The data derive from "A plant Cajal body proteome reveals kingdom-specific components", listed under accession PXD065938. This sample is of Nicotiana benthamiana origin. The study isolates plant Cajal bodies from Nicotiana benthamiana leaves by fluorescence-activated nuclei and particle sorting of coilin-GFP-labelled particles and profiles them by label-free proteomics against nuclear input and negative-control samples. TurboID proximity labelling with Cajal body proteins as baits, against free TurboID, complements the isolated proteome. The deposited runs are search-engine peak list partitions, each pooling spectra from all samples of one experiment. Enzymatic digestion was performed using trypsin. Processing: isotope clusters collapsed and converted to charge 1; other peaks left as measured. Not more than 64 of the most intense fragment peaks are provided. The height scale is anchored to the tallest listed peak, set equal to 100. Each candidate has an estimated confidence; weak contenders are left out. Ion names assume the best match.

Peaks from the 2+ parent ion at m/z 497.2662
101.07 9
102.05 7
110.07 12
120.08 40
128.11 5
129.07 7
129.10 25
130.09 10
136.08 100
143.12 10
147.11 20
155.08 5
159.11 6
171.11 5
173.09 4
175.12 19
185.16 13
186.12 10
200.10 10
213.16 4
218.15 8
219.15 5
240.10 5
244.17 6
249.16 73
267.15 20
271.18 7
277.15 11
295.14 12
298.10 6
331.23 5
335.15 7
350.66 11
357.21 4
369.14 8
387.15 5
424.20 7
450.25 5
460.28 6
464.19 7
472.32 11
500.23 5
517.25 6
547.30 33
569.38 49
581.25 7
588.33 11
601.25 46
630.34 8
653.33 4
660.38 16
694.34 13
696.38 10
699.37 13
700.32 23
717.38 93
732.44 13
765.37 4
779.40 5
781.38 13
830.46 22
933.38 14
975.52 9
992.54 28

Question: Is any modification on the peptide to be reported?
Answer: Nope.

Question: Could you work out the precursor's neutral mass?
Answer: Using (m/z − 1.00728) × 2, the mass is 992.518 Da.

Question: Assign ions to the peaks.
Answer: imm(Y) at 136.08, y6 at 717.38, a2 at 249.16, y1-18 at 129.10, y7 at 830.46, y1 at 147.11, y6-18 at 699.37, y5 at 588.33, b2 at 277.15, y1-17 at 130.09, imm(Q) at 101.07, int. EQE-18 at 369.14, y2 at 218.15, imm(E) at 102.05, y4 at 460.28, y3 at 331.23, int. EQE at 387.15, int. IEQE at 500.23

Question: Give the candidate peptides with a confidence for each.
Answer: YIEQELAK [99%]

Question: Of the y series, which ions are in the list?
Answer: y1, y2, y3, y4, y5, y6 and y7.